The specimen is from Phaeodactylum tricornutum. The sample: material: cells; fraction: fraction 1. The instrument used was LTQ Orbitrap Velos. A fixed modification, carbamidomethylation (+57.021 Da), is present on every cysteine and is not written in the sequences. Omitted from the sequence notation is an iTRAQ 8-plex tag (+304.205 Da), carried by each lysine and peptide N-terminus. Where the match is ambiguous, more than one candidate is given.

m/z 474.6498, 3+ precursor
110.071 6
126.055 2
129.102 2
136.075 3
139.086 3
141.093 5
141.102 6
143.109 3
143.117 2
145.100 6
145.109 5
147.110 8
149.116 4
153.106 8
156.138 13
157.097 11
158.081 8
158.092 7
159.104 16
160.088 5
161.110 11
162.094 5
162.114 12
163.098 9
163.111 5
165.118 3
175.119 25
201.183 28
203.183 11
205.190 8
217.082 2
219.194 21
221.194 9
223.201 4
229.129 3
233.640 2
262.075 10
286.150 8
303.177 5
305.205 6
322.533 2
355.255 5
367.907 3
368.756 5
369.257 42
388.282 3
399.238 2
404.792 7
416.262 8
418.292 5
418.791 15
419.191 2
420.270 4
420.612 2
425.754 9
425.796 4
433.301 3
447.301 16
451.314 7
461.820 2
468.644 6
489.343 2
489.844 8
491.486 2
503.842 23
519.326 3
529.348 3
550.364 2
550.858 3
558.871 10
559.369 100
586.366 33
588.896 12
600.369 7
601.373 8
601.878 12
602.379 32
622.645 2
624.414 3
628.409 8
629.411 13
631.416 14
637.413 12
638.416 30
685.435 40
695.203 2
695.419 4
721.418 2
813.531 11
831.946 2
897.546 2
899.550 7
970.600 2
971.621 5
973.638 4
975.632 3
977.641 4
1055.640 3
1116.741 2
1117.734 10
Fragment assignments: 369.257 [b1^2+] | 685.435 [y7] | 586.366 [y6] | 175.119 [y1] | 503.842 [b4^2+] | 447.301 [b3^2+] | 418.791 [b2^2+] | 588.896 [b6^2+] | 286.150 [y3-17] | 416.262 [y4] | 158.092 [y1-17] | 468.644 [precursor-18^3+] | 303.177 [y3] | 229.129 [y2-17] | 624.414 [b7^2+] | 529.348 [y5] | 399.238 [y4-17]
Candidate: KVGLIGAR - 0.99
Mods: only the fixed ones
Precursor mass error: -4.5 ppm
Bond coverage: 7 of 7
Observed mass: 1420.928 Da